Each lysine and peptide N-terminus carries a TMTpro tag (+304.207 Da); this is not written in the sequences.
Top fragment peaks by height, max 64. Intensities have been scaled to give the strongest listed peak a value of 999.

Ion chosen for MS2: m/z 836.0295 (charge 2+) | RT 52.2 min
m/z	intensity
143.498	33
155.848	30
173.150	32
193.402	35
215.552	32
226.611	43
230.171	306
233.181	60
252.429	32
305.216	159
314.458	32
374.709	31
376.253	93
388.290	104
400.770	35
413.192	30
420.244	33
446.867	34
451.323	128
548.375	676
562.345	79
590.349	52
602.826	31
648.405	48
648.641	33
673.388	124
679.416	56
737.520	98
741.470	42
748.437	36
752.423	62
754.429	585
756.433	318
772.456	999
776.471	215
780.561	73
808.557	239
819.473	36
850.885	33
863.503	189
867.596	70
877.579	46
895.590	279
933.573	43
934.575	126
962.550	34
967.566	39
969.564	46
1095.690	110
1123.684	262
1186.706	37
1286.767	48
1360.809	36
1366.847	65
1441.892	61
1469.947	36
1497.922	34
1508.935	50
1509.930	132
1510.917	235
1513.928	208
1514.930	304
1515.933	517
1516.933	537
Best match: AKSPMPK
ID confidence: 99%
PTMs: only the fixed ones | Share of listed intensity explained: 32% | Bond coverage: 6 of 6 | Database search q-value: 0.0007 | Organism: Mus musculus | Neutral mass: 1670.044 Da | Order not shown by the fragments: none
Assignments:
305.22,tag ion
376.25,b1
451.32,y1
548.38,y2
562.35,b5++
648.41,y6++
679.42,y3
748.44,KSPM internal
776.47,y4
780.56,a2
808.56,b2
863.50,y5
867.60,a3
877.58,b3-H2O
895.59,b3
1095.69,a5
1123.68,b5

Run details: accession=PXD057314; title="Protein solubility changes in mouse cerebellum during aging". Sample species: Mus musculus. Sample details: run type: fraction series; material: cerebellum; fraction: 30. The proteins had been digested by trypsin. Mass spectrometer: Orbitrap Exploris 480. Fragmentation method: HCD.